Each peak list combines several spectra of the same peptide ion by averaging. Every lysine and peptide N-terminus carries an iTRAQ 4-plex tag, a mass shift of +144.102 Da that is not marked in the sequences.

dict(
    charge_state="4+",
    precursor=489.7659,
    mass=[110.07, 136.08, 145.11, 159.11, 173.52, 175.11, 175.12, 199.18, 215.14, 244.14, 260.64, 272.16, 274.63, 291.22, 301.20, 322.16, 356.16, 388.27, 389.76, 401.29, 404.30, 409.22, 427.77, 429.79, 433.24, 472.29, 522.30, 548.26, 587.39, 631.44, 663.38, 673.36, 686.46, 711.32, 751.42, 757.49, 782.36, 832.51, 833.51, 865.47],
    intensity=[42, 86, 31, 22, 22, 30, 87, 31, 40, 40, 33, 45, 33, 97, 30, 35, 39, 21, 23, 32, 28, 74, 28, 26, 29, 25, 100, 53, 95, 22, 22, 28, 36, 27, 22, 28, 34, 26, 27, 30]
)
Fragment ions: 175.12 [y1], 409.22 [y3], 522.30 [y4], 751.42 [b5], 865.47 [b6], 433.24 [b6++], 244.14 [y2-H2O], 110.07 [Imm-H], 145.11 [cleaved tag]
Best hit: HLLENNIDNNIIFSR, probability 90%
Molecular formula: C83[13C]3H138N25[15N]O26; Explained intensity: 29%; Stretches of unproven order: H1-N5, I7-I11, F13-S14

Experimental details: Species sampled: Plasmodium falciparum. Spectra were acquired by HCD fragmentation.